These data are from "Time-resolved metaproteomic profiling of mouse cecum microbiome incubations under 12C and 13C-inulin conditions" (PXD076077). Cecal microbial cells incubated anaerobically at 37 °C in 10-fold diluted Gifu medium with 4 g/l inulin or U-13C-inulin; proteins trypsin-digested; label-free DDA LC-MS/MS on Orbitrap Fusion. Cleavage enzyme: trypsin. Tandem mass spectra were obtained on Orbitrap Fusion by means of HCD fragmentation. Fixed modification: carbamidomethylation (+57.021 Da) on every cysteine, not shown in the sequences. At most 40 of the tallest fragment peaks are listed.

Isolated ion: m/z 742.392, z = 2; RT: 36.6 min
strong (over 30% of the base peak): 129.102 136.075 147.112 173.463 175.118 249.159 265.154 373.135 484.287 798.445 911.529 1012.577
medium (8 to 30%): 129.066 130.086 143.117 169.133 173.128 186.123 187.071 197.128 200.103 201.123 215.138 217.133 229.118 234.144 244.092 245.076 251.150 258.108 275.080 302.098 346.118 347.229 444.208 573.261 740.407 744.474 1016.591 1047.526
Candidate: AGEDVTLSNLHLSK [confident, 99%]
Elemental formula: C63H106N18O23
Explained intensity: 40%
Bonds covered: 10 of 13
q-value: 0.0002
Observed mass: 1482.769 Da
Residues whose order the peaks leave open: A1-G2, S8-L10
Peaks accounted for: 129.066 is b_2; 129.102 is y_1-H2O; 130.086 is y_1-NH3; 147.112 is y_1; 234.144 is y_2; 258.108 is b_3; 302.098 is int(GED); 347.229 is y_3; 373.135 is b_4; 484.287 is y_4; 798.445 is y_7; 911.529 is y_8; 1012.577 is y_9